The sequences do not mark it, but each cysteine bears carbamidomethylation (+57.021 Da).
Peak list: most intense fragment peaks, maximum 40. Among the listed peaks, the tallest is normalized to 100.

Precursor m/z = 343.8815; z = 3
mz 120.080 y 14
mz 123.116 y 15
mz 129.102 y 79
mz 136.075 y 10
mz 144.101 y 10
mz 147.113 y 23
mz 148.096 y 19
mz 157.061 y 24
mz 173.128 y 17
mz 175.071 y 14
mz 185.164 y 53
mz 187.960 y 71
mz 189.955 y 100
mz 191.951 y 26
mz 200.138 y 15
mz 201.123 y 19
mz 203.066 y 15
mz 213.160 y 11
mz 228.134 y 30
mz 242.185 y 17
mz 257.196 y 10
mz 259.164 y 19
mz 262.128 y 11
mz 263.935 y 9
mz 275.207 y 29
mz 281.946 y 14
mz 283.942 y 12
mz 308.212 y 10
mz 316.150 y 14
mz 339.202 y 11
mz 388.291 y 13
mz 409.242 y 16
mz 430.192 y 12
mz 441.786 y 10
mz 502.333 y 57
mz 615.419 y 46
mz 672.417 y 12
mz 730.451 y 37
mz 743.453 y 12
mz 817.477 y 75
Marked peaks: y1 (147.11) | y2 (275.21) | y3 (388.29) | y4 (502.33) | y5 (615.42) | y5 2+ (308.21) | y6 (730.45) | y7 (817.48) | y7 2+ (409.24) | b2 (213.16) | y1-H2O (129.10) | y2-H2O (257.20) | a2 (185.16) | LSD internal (316.15) | SDIN internal (430.19)
Peptide call: VLSDINLKK - 0.99
Modified residues: none; Elemental formula: C46H84N12O14; Calculated monoisotopic mass: 1028.6230 Da; Precursor mass error: -0.3 ppm; Bonds covered: 7 of 8; Protein match: Neuroepithelial cell-transforming gene 1 protein (NET1, Q7Z628); Protein positions: 349-357; Taxon: Homo sapiens; Measured neutral mass: 1028.623 Da; Residues whose order the peaks leave open: V1-L2

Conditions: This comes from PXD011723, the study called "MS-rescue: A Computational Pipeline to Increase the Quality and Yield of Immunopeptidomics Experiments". The sample comes from Homo sapiens. Digestion: none; peptides measured without protease treatment. Spectrometer: Orbitrap Fusion Lumos.